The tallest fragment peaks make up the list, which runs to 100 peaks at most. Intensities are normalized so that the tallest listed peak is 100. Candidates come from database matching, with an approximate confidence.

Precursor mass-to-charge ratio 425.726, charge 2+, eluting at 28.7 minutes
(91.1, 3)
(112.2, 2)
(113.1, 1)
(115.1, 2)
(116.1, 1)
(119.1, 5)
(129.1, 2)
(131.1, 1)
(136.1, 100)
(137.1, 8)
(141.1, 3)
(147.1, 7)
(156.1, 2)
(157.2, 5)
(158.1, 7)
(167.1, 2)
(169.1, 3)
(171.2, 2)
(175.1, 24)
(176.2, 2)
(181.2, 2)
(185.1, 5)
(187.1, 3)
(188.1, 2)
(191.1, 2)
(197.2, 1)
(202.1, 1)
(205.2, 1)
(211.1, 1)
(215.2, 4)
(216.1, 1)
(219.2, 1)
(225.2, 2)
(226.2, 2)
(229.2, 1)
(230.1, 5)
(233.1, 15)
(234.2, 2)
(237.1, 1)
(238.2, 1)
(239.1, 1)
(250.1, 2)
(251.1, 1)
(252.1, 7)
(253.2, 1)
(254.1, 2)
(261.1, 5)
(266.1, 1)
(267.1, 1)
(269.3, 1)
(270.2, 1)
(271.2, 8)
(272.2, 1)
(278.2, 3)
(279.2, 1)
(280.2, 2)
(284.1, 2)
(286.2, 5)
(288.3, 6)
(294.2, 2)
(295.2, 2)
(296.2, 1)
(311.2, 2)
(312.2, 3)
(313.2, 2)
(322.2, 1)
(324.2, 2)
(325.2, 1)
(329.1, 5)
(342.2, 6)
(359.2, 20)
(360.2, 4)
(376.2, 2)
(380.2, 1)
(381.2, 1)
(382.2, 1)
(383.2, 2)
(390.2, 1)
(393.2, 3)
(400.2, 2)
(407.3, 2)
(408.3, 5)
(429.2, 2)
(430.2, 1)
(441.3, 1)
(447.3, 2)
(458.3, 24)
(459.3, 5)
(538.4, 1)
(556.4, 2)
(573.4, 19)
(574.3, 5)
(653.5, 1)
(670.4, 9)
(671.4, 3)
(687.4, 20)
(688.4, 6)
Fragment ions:
157.2,y(1)-H2O
158.1,y(1)-NH3
175.1,y(1)
261.1,b(2)-NH3
271.2,y(2)-NH3
278.2,b(2)
288.3,y(2)
342.2,y(3)-NH3
359.2,y(3)
360.2,y(3) isotope
376.2,b(3)-NH3
393.2,b(3)
458.3,y(4)
459.3,y(4) isotope
573.4,y(5)
574.3,y(5) isotope
670.4,y(6)-NH3
671.4,y(6)-NH3 isotope
687.4,y(6)
688.4,y(6) isotope
Best candidate: YNDVALR (99%)
Mods: none
Formula: C37H59N11O12
Theoretical neutral mass: 849.4345 Da
Share of listed intensity explained: 40%
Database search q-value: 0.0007
Source protein: Acetyl-CoA carboxylase, putative (Tb08.10K10.720, Q57YR7)
Residues: 2016-2022
Protein's organism: Trypanosoma brucei

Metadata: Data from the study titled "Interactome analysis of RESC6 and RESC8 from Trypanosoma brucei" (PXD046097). This one is from Trypanosoma brucei. The sample: strain: procyclic form 29-13; material: mitochondrial extract; extract: streptavidin pulldown of biotinylated proteins; genotype: parental (no TurboID). Enzymatic digestion was performed using trypsin. These are HCD spectra acquired on Orbitrap Fusion Lumos. Fragment masses are of low resolution, good to about 0.5 m/z.